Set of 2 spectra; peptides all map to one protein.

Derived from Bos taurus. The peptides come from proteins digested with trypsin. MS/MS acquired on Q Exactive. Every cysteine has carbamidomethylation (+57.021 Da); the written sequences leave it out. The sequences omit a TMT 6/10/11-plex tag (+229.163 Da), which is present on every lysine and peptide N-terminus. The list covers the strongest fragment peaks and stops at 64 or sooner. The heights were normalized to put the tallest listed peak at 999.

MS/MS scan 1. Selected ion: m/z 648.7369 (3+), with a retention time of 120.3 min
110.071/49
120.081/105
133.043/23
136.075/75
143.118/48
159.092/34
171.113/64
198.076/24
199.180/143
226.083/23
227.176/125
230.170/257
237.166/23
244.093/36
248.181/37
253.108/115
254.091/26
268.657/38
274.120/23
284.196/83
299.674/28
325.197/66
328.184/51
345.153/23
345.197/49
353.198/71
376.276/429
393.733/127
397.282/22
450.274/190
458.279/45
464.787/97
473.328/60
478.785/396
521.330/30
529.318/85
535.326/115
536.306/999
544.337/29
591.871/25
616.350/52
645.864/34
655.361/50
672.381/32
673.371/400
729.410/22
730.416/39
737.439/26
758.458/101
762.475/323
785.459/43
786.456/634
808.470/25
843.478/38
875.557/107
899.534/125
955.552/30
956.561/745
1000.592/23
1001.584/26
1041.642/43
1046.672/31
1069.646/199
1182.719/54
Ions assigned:
ion	m/z
C(cam) immonium	133.043
int GL-CO	143.118
int GL	171.113
int LI-CO	199.180
int LI	227.176
whole tag	230.170
y2++	268.657
int IC	274.120
int GLI	284.196
y3++	325.197
b1	345.197
y1	376.276
int LIGL	397.282
b2	458.279
b3	529.318
y2	536.306
b4	616.350
b5-H2O	655.361
b5	673.371
a6	758.458
y4	762.475
b6	786.456
y5	875.557
b7	899.534
b8	956.561
b9	1069.646
b10	1182.719
Peptide call: DLASGLIGLLLICK 99%

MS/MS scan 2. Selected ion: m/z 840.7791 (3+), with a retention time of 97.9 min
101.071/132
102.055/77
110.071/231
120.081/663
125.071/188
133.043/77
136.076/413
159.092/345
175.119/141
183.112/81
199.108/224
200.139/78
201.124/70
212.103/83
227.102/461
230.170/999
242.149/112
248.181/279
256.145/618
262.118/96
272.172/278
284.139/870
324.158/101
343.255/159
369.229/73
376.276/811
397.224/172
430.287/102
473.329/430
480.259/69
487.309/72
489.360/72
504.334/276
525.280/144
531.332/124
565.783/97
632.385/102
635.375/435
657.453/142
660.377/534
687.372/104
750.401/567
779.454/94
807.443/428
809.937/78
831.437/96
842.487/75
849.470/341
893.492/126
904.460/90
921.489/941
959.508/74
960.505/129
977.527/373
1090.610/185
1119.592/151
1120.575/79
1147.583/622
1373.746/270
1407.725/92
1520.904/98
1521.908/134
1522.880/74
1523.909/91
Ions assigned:
ion	m/z
Q immonium	101.071
E immonium	102.055
F immonium	120.081
W immonium	159.092
int PE-CO	199.108
int NP	212.103
int PE	227.102
whole tag	230.170
int IQ	242.149
int PW-CO	256.145
int FN	262.118
int PW	284.139
b1	343.255
y1	376.276
int PWI	397.224
b2	430.287
y6-H2O++	480.259
y2-NH3	487.309
y2	504.334
int PWIQ	525.280
b3	531.332
a4	632.385
y3	635.375
b4	660.377
y9++	687.372
y4	750.401
a5	779.454
b5	807.443
y5	849.470
a6	893.492
b6-NH3	904.460
b6	921.489
y6-NH3	960.505
y6	977.527
y7	1090.610
a8	1119.592
b8	1147.583
y9	1373.746
Peptide call: LSTEFNPEPWIQVDMQK 99%

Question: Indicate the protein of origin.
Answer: Coagulation factor V (F5, Q28107).